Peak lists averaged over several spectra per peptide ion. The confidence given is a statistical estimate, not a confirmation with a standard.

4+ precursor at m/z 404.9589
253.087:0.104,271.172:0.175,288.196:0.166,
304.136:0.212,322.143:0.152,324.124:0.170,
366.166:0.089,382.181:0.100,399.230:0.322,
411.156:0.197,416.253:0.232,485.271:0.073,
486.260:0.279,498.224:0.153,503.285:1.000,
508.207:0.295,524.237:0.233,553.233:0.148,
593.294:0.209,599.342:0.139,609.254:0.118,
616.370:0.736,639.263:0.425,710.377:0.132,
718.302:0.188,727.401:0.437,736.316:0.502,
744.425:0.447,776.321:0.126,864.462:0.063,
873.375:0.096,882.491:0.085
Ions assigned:
- DH internal, 253.087
- y2-NH3, 271.172
- y2, 288.196
- b3-H2O, 304.136
- b3, 322.143
- HAD internal, 324.124
- LDH internal, 366.166
- y3-NH3, 399.230
- SHAD internal, 411.156
- y3, 416.253
- y4-H2O, 485.271
- y4-NH3, 486.260
- y4, 503.285
- b5, 508.207
- y5-NH3, 599.342
- y5, 616.370
- b7-H2O, 718.302
- y6-NH3, 727.401
- b7, 736.316
- y6, 744.425
- y7-NH3, 864.462
- b8, 873.375
Peptide call: PSHADLDHQISQLR
ID confidence: firm, 99%
Could also be: -
Modifications: none; Formula: C68H109N23O23; Calculated mass: 1615.8067 Da; Intensity explained: 78%; Cleavages seen: 8 of 13; Residues the ladder does not order: P1-H3, A4-D5, L6-D7, L13-R14

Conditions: The sample material stems from Zea mays. Acquired with CID fragmentation.